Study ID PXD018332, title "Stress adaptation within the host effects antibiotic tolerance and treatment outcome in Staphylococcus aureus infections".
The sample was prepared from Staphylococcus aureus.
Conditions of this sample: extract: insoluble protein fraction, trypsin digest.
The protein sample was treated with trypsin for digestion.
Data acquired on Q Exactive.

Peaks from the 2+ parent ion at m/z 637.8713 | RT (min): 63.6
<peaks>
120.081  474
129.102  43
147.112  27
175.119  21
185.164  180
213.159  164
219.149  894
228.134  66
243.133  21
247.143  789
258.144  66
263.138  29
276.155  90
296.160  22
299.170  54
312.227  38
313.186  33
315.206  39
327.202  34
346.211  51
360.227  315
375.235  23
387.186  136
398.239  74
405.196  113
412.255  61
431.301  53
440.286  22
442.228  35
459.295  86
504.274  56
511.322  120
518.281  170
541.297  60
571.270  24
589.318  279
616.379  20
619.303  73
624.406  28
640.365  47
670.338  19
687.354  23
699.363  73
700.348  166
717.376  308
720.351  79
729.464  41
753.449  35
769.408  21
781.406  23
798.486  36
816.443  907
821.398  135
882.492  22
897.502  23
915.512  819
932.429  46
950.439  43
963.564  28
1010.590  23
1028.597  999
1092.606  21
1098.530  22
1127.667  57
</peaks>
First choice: FVIVVQALEEK
Probability: 99%
PTMs: none
Elemental formula: C60H99N13O17
Monoisotopic mass: 1273.7282 Da
Explained intensity: 86%
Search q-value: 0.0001
Assignments: 1028.597 [y9]; 816.443 [y7]; 219.149 [a2]; 915.512 [y8]; 247.143 [b2]; 120.081 [imm. F]; 360.227 [b3]; 717.376 [y6]; 589.318 [y5]; 185.164 [int. VI-CO]; 518.281 [y4]; 700.348 [y6-NH3]; 213.159 [int. VI]; 387.186 [y3-H2O]; 405.196 [y3]; 276.155 [y2]; 459.295 [b4]; 398.239 [int. VVQA]; 699.363 [y6-H2O]; 228.134 [int. VQ]; 258.144 [y2-H2O]; 412.255 [int. VQAL]; 1127.667 [y10]; 299.170 [int. VQA]; 431.301 [a4]; 129.102 [y1-H2O]; 312.227 [int. VIV]; 442.228 [int. QALE]; 327.202 [int. VVQ]; 313.186 [int. QAL]; 147.112 [y1]; 1010.590 [y9-H2O]; 897.502 [y8-H2O]; 440.286 [int. IVVQ]; 243.133 [int. LE]